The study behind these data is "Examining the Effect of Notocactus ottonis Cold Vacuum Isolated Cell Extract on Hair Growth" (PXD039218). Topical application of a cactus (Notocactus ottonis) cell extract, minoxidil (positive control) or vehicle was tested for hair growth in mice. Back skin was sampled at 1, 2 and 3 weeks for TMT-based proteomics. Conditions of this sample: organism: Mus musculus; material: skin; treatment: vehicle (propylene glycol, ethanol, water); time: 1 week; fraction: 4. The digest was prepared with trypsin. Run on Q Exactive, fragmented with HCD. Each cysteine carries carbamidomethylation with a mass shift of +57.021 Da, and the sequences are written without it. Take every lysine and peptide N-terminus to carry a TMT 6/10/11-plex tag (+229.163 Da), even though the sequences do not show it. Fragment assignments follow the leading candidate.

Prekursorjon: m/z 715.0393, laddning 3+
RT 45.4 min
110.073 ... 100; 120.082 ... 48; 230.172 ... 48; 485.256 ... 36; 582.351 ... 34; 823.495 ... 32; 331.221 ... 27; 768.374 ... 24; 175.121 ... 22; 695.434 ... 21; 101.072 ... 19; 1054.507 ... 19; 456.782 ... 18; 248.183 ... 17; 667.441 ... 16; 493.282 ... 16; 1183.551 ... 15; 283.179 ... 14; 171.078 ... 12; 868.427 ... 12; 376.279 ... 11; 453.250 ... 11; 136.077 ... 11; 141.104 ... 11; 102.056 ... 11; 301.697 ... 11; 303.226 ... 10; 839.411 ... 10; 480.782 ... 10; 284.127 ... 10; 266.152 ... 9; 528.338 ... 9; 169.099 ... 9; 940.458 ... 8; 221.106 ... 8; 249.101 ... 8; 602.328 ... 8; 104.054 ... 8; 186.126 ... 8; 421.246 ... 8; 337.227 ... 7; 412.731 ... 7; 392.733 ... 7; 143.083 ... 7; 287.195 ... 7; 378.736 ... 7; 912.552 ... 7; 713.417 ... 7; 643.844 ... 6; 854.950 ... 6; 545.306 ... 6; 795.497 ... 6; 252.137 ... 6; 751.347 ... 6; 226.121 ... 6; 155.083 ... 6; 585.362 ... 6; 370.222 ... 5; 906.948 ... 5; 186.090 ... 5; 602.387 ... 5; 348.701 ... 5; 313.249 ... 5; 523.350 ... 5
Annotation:
101.072	immonium Q
102.056	immonium E
110.073	immonium H
120.082	immonium F
136.077	immonium Y
141.104	AP-28 internal
155.083	PG internal
169.099	AP internal
175.121	y1
230.172	tag ion
252.137	PPG internal
284.127	PAD internal
303.226	a1
331.221	b1
480.782	b7(2+)
485.256	y3
493.282	PPGLQ internal
545.306	b8(2+)
582.351	b4
602.328	b9(2+)
643.844	b10-18(2+)
667.441	a5
695.434	b5
751.347	y6-17
768.374	y6
795.497	a6
823.495	b6
839.411	y7
906.948	y16(2+)
940.458	y8
1054.507	y9
1183.551	y10
Plausible peptides: {"TPPGLQHENTAPADYFR": "very strong"}
Mods: only the fixed ones
Calculated monoisotopic mass: 2142.0697 Da
Intensity explained: 70%
Bond coverage: 11 of 16
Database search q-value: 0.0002
Order not fixed by the main ion series: P2-G4, P12-D14, Y15-F16